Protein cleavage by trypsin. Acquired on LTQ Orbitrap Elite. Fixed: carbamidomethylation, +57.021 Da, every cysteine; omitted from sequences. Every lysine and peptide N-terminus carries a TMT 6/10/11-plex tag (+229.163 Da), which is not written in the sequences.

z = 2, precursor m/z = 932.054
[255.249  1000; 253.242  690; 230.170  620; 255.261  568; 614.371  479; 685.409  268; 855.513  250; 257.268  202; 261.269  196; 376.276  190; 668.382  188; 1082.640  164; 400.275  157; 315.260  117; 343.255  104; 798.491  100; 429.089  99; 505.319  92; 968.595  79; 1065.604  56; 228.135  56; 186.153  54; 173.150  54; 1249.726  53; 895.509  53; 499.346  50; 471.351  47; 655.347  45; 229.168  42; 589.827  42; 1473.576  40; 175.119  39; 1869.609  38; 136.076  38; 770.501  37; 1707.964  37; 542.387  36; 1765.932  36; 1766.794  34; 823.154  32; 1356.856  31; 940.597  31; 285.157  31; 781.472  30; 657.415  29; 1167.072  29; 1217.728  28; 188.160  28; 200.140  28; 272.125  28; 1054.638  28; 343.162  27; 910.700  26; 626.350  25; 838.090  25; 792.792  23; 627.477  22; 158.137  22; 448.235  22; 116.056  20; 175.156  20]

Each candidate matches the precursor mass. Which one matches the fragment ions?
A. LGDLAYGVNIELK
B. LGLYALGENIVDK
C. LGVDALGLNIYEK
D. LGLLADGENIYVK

The answer is LGVDALGLNIYEK, option C.

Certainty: 0.99
Annotation: y1 = 376.276, y2 = 505.319, y3 = 668.382, y4 = 781.472, y5 = 895.509, y7 = 1065.604, y9 = 1249.726, b1 = 343.255, b2 = 400.275, b3 = 499.346, b4 = 614.371, b5 = 685.409, b6 = 798.491, b7 = 855.513, b8 = 968.595, b9 = 1082.640, a1 = 315.260, a3 = 471.351, a5 = 657.415, a6 = 770.501, a8 = 940.597, internal GVD = 272.125, internal GLN = 285.157, internal GVDA = 343.162, imm Y = 136.076, whole tag = 230.170